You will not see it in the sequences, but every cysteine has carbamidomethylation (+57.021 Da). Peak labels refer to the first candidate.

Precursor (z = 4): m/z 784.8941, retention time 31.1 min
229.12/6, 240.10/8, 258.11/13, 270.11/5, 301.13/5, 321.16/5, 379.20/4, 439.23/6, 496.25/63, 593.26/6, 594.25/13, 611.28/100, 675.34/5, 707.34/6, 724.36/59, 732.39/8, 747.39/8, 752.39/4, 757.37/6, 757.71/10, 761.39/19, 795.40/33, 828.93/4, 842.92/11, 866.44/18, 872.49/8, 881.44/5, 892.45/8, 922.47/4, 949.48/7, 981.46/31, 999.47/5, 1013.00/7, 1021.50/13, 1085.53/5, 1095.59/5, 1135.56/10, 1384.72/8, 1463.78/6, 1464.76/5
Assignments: 439.23 -> y3 +TYR, 496.25 -> y4 +G, 379.20 -> b4, 1384.72 -> b12, 761.39 -> b13++ +H, 842.92 -> b14++ +Y, 321.16 -> y2-NH3, 593.26 -> y5-NH3, 752.39 -> b13-H2O++, 258.11 -> int. DAA
Ranking:
  (pyro)-QAVPLHREQVGWHYTNSGIDAALNGTYR (tentative)
Observed mass: 3135.547 Da

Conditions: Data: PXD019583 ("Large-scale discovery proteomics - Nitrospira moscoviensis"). Species of origin: Nitrospira moscoviensis. The sample: strain: M-1; genome: NZ_CP011801.1; material: cells; medium: NOB mineral salts medium with nitrite; setting: membrane bioreactor, steady state; extract: membrane protein fraction (DDM solubilised). The proteins were cleaved with trypsin. Note that the instrument was Q Exactive.